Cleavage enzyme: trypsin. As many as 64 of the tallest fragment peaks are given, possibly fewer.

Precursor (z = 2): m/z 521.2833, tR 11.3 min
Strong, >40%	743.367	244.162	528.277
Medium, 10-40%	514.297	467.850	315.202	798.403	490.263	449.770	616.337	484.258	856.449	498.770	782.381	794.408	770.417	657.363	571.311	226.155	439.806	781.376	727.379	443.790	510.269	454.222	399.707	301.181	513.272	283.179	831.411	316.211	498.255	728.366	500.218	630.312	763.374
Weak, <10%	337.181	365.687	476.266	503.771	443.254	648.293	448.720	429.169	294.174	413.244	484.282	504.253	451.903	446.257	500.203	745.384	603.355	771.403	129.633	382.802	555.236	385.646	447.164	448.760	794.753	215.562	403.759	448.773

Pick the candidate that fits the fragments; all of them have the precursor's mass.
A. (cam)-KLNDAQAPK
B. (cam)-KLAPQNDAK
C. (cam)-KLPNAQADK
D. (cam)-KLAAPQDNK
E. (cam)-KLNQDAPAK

It is A, (cam)-KLNDAQAPK. Per candidate, the matched b and y ions number 11 for A, 2 for B, 2 for C, 2 for D and 5 for E.

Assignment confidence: fairly confident, 85%
Explained peaks: 244.162 y2 +PK, 315.202 y3 +A, 443.254 y4 +Q, 514.297 y5 +A, 743.367 y7 +ND, 856.449 y8 +L, 413.244 b3 +(cam)-KLN, 528.277 b4 +D, 727.379 b6 +AQ, 798.403 b7 +A, 399.707 b7²⁺, 226.155 y2-H2O, 510.269 b4-H2O, 781.376 b7-NH3, 770.417 a7, 429.169 internal NDAQ